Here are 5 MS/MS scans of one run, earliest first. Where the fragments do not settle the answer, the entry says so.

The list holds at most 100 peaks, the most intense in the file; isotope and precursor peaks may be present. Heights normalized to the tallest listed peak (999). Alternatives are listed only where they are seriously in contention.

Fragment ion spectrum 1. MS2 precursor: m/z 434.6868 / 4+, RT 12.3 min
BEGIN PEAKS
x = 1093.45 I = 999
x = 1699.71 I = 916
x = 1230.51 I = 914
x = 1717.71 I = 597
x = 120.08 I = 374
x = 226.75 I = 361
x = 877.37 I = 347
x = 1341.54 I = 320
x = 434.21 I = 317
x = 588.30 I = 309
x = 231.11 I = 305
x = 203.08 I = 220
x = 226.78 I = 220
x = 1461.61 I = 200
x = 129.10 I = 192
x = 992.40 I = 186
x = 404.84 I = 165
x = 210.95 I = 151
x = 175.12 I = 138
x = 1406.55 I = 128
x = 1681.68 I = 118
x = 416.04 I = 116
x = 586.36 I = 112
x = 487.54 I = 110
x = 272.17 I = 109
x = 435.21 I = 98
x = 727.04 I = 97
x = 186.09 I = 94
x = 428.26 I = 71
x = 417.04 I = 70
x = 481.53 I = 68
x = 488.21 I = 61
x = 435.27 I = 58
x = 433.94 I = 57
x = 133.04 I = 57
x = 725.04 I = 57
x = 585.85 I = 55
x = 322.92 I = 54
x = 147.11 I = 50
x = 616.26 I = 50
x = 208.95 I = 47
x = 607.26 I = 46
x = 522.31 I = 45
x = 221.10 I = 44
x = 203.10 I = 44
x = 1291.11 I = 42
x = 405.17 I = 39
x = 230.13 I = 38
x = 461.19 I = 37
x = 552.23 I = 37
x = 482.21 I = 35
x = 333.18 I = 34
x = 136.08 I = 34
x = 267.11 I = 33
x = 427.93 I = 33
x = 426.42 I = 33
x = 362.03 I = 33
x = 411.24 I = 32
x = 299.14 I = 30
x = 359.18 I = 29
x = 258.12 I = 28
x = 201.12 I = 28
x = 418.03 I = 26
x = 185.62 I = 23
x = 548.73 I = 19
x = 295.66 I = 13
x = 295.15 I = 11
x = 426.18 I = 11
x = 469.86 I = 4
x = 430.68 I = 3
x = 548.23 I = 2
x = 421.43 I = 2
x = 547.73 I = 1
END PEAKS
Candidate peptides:
1) QFTEHTDC(+57.02)EC(+57.02)RPR, probability 0.99
Mods: carbamidomethylation on C8 and carbamidomethylation on C10; Measured neutral mass: 1734.718 Da; Specificity: one end was not made by the enzyme
Ion assignments:
175.12  y1 +R
272.17  y2 +P
588.30  y4 +C(+57.02)R
359.18  y5²⁺ +E
877.37  y6 +C(+57.02)
992.40  y7 +D
1093.45  y8 +T
1230.51  y9 +H
487.54  y11³⁺ +TE
1341.54  y10-H2O
258.12  b2-H2O
488.21  b4-H2O
267.11  int EH
120.08  imm. F
133.04  imm. C(cam)

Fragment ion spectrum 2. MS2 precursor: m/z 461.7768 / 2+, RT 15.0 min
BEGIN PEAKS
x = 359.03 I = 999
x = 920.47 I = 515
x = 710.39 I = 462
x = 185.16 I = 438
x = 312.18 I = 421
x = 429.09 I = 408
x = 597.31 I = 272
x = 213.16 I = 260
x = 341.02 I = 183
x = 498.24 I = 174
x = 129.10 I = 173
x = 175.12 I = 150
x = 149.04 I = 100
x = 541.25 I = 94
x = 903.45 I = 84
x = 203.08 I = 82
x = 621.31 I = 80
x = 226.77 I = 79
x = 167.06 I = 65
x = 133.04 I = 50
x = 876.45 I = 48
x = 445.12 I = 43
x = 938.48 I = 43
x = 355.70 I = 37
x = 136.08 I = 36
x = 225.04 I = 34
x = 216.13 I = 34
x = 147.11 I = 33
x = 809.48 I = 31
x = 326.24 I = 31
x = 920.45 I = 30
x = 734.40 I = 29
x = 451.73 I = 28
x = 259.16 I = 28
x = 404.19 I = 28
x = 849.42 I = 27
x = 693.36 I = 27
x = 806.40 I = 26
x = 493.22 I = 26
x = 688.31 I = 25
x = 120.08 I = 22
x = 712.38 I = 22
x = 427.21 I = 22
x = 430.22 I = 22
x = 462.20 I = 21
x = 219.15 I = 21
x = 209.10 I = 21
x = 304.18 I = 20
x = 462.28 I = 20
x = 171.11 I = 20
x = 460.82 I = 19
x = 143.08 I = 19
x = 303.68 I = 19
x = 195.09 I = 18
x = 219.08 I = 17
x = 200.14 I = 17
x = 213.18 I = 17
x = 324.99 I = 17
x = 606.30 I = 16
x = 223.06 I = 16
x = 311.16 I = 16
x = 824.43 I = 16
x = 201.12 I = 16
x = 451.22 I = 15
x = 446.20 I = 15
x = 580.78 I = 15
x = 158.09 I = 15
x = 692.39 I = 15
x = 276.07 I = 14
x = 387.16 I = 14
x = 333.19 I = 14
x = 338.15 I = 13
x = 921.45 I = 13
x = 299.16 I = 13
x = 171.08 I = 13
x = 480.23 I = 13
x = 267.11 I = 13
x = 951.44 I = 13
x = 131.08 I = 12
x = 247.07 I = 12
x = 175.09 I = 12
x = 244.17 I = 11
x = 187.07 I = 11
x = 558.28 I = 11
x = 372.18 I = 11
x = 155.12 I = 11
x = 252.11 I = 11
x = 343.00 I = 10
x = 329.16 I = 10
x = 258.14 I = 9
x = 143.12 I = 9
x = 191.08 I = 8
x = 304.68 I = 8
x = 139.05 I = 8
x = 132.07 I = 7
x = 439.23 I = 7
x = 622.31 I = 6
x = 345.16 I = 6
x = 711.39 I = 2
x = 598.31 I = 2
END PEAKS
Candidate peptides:
1) LVIVADHR, probability 0.99
Mods: none; Measured neutral mass: 921.539 Da; Specificity: one end was not made by the enzyme
Ion assignments:
175.12  y1 +R
312.18  y2 +H
427.21  y3 +D
498.24  y4 +A
597.31  y5 +V
299.16  y5²⁺
710.39  y6 +I
355.70  y6²⁺
213.16  b2 +LV
326.24  b3 +I
158.09  y1-NH3
480.23  y4-H2O
692.39  y6-H2O
693.36  y6-NH3
185.16  a2
598.31  y5 M+1

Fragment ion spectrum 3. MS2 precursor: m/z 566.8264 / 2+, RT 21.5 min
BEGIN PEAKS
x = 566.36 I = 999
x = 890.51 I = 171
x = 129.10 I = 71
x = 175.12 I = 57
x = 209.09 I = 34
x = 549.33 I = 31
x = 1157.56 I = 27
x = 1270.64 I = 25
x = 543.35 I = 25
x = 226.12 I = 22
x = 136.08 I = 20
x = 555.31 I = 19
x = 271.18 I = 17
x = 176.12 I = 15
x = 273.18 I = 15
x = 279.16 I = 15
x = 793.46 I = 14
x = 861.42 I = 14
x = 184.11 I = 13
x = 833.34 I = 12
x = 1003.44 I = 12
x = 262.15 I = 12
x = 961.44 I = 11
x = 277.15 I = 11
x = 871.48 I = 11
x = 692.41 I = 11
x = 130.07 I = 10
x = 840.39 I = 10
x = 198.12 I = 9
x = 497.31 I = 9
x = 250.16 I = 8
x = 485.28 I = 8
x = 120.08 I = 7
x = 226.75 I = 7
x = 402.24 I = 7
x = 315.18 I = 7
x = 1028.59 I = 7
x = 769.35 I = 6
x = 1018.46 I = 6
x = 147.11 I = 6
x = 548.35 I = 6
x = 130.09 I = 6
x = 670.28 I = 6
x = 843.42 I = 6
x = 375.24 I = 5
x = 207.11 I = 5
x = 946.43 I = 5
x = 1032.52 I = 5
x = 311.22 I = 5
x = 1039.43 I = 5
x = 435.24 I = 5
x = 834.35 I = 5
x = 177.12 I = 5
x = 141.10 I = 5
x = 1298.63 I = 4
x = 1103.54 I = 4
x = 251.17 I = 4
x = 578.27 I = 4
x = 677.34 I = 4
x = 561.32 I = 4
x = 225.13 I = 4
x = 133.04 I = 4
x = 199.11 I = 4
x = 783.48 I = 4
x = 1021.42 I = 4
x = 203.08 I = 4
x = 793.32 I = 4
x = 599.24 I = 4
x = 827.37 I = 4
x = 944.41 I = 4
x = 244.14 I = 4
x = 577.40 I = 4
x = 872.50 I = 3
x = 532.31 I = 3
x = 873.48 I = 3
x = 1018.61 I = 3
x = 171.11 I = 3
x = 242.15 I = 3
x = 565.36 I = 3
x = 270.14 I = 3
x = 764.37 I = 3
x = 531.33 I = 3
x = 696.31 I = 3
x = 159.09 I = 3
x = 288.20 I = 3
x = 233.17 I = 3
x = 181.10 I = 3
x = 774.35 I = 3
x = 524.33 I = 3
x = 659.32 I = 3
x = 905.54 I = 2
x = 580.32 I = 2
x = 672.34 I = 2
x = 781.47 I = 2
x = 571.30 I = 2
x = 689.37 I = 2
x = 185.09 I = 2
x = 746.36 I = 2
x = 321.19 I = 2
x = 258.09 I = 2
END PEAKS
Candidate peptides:
1) NKPTIGIAYR, probability 0.99
Mods: none; Measured neutral mass: 1131.638 Da; Specificity: one end was not made by the enzyme
Ion assignments:
175.12  y1 +R
692.41  y6
793.46  y7 +T
890.51  y8 +P
1018.61  y9 +K
872.50  y8-H2O
873.48  y8-NH3
225.13  b2-H2O
226.12  b2-NH3
242.15  int GIA
136.08  imm. Y
176.12  y1 M+1
177.12  y1 M+2

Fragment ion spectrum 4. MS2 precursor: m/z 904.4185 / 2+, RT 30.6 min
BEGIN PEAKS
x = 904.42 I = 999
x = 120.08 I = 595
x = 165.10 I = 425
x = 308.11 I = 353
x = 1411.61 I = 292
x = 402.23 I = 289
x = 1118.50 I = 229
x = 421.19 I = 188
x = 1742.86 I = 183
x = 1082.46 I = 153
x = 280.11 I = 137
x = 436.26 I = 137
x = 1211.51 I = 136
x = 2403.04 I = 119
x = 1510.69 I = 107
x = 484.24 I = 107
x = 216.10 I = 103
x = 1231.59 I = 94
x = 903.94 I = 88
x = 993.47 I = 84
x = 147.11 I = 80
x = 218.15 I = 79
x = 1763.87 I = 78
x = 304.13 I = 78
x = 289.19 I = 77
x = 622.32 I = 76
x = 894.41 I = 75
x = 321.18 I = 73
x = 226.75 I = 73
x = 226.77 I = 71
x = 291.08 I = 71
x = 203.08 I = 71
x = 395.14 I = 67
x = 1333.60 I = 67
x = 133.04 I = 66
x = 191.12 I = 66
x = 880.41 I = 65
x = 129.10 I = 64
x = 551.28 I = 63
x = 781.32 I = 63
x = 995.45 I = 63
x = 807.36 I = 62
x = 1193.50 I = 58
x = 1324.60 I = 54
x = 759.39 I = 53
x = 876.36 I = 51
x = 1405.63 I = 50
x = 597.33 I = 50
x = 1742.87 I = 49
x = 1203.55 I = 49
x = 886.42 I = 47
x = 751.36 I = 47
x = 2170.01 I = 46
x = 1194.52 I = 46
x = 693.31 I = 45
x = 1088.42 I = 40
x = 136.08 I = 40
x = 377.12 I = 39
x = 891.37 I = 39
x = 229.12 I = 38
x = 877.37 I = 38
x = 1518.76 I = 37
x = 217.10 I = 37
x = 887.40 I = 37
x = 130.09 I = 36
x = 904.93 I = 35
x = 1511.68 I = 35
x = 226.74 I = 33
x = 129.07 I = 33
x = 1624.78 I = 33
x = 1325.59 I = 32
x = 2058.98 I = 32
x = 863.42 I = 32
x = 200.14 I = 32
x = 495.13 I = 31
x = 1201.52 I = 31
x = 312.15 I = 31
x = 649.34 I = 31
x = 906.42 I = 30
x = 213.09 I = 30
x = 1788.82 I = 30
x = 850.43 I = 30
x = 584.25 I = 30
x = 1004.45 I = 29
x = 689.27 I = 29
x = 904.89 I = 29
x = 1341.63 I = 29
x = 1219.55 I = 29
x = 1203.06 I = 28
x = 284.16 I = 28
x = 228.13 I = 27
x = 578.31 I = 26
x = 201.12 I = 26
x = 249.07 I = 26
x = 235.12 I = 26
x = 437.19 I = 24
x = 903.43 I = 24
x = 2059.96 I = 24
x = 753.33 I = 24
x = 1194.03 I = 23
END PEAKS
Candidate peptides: no peptide assigned
Measured neutral mass: 1806.822 Da

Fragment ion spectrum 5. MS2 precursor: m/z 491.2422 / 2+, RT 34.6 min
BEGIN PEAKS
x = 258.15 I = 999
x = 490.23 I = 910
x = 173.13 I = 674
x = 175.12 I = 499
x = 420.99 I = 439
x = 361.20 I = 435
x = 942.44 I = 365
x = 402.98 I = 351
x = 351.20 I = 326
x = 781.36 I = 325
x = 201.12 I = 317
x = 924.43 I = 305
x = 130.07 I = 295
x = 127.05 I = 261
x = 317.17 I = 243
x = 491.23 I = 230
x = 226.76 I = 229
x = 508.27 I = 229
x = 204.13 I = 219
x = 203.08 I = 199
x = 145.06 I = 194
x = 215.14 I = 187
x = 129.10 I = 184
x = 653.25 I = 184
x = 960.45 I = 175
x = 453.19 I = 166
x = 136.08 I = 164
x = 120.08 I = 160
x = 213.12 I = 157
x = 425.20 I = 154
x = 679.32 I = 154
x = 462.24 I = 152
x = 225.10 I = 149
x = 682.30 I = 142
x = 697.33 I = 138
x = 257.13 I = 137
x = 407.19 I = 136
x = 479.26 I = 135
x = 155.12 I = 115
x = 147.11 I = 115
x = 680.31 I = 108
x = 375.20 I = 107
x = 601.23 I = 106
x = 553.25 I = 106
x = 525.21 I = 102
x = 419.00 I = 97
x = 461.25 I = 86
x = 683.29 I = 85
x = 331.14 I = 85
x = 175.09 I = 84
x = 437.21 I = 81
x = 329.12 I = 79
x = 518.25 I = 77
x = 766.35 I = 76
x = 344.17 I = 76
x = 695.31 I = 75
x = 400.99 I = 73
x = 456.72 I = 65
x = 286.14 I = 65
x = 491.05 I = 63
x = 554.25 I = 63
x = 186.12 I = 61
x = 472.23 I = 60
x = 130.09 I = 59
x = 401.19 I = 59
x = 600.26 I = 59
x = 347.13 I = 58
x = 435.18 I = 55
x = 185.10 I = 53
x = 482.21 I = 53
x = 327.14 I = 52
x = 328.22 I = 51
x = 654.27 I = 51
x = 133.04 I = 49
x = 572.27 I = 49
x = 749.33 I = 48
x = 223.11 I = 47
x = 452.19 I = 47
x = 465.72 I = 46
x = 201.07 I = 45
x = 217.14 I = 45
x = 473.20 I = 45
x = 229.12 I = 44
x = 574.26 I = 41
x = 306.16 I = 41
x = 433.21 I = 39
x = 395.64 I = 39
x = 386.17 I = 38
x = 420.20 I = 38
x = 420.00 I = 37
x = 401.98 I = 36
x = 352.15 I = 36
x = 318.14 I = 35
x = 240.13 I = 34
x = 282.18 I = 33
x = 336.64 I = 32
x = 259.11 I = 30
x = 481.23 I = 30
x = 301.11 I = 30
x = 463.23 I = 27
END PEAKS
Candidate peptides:
1) LDSFGTWR, probability 0.40
2) something unlisted, probability 0.60
Measured neutral mass: 980.470 Da
Ion assignments:
175.12  y1 +R
361.20  y2 +W
462.24  y3 +T
229.12  b2 +LD
463.23  b4 +SF
344.17  y2-NH3
201.12  a2
120.08  imm. F

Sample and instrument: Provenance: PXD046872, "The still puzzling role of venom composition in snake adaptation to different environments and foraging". Peptides were produced with trypsin as the protease. MS used: Orbitrap Exploris 480.